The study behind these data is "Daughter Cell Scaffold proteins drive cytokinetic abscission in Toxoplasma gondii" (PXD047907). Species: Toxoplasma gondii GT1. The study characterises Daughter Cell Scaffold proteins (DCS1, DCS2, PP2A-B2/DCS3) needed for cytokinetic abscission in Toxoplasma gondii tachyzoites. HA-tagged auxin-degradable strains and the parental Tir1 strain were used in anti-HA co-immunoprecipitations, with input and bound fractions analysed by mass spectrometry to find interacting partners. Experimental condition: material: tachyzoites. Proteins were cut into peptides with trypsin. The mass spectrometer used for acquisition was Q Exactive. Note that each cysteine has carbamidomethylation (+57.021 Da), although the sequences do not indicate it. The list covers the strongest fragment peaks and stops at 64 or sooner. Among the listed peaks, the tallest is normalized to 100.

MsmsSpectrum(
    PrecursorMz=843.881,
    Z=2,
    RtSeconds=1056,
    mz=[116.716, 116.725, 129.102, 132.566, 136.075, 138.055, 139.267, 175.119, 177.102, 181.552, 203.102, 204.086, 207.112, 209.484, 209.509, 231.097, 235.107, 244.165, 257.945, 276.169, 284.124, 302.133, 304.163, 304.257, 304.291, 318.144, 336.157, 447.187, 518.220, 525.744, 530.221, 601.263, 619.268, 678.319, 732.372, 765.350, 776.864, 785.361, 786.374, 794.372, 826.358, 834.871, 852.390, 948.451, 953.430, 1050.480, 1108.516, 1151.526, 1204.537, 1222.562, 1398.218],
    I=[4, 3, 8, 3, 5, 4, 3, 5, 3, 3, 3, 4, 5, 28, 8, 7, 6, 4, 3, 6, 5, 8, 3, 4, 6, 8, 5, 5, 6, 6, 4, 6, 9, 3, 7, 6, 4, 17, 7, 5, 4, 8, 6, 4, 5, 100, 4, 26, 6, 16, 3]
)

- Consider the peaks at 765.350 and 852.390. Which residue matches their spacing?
  It works out to 87.040, which fits serine (S) (residue mass 87.032).

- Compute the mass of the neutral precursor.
  It is 1685.747 Da, since (m/z − 1.00728) × 2 gives that value.

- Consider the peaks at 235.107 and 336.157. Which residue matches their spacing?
  Here the gap is 101.050, a match for threonine (T) with its residue mass of 101.048.

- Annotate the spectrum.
  - y1 +R, 175.119
- y7, 678.319
- y8 +S, 765.350
- y9 +S, 852.390
- y10 +T, 953.430
- y11 +P, 1050.480
- y11^2+, 525.744
- y12 +T, 1151.526
- y13 +A, 1222.562
- b2 +YA, 235.107
- b3 +T, 336.157
- b3-H2O, 318.144
- b4-H2O, 447.187
- b5-H2O, 518.220
- b6-H2O, 619.268
- a2, 207.112
- precursor-H2O^2+, 834.871
- int(TE-CO), 203.102
- int(TE), 231.097
- int(ATE-H2O), 284.124
- int(ATE), 302.133
- imm. Y, 136.075

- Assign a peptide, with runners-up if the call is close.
  YATEATPTSSNSASGSR - confident, 99%

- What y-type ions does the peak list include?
  y1, y7, y8, y9, y10, y11, y12 and y13.

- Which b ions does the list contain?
  b2 and b3.